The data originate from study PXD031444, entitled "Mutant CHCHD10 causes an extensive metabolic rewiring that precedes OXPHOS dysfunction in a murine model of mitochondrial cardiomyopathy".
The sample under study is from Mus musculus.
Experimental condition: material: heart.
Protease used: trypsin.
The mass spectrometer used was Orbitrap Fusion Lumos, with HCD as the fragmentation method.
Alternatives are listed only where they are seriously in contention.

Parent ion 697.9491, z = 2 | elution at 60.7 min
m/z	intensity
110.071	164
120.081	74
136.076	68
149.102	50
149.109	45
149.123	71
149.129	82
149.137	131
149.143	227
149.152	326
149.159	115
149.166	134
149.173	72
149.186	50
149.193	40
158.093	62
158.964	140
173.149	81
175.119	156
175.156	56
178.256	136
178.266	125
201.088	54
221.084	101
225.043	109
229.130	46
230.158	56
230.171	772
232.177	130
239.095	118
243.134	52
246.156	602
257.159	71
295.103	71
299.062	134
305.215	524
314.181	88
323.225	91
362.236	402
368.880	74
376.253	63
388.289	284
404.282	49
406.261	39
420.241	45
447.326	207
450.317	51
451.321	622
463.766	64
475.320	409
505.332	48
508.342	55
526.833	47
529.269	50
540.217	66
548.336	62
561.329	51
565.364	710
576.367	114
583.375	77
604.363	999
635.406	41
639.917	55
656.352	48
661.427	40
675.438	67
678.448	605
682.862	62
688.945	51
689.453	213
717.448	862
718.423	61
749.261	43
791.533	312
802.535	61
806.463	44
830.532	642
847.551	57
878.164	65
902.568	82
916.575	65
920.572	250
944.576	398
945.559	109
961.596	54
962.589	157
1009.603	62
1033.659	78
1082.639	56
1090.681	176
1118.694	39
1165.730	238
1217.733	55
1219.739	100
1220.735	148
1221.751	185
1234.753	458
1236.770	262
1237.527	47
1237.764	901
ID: (tmtpro)-GIEILNK(tmtpro)
Chance of being right: 99%
Modifications: a TMTpro tag on the N-terminus and a TMTpro tag on K7 | Elemental formula: C51[13C]14H113N11[15N]4O17 | Monoisotopic mass: 1393.8790 Da | Share of listed intensity explained: 45% | Bonds covered: 6 of 6 | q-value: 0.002 | Species: Mus musculus | Measured neutral mass: 1393.884 Da
Ions assigned:
451.321 y(1) +K(tmtpro)
565.364 y(2) +N
678.448 y(3) +L
791.533 y(4) +I
920.572 y(5) +E
1033.659 y(6) +I
362.236 b(1) +(tmtpro)-G
475.320 b(2) +I
604.363 b(3) +E
717.448 b(4) +I
830.532 b(5) +L
944.576 b(6) +N
548.336 y(2)-NH3
661.427 y(3)-NH3
902.568 y(5)-H2O
447.326 a(2)
576.367 a(3)
689.453 a(4)
802.535 a(5)
916.575 a(6)
688.945 p-H2O 2+
305.215 cleaved tag